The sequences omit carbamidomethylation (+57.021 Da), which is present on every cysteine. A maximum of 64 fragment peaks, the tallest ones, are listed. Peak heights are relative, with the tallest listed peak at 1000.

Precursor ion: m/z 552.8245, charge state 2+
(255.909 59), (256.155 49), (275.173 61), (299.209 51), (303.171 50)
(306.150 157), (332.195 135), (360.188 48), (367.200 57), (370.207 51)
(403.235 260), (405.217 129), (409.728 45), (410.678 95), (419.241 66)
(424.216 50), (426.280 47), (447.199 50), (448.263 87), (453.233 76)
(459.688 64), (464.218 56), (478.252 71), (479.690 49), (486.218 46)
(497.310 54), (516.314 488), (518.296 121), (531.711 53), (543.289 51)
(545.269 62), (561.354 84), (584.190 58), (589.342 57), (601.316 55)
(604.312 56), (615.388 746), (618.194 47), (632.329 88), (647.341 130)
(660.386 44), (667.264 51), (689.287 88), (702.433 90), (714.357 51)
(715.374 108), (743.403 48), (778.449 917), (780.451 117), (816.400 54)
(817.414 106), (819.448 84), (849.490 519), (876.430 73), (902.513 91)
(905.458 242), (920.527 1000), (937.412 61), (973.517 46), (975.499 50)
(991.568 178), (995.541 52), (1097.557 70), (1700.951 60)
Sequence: LAAAYVLAGQK
Confidence: 99%
Mods: none | Elemental formula: C51H85N13O14 | Theoretical neutral mass: 1103.6339 Da | Precursor mass error: +0.5 ppm | Intensity explained: 57% | Bonds covered: 9 of 10 | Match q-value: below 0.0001 | Order not shown by the fragments: Q10-K11
Explained peaks:
y2	275.173
y3	332.195
y4	403.235
y5	516.314
y6	615.388
y7	778.449
y8	849.490
y9	920.527
y10	991.568
b6	589.342
b7	702.433
int AAY	306.150
int AAYV	405.217

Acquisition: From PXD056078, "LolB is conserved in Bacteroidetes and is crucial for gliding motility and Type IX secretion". The biological source of the sample is Flavobacterium johnsoniae. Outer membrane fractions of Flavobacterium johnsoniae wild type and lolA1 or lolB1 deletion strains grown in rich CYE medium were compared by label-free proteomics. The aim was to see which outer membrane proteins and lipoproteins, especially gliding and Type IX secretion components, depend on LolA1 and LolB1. Protease used: trypsin. MS instrument: timsTOF Pro.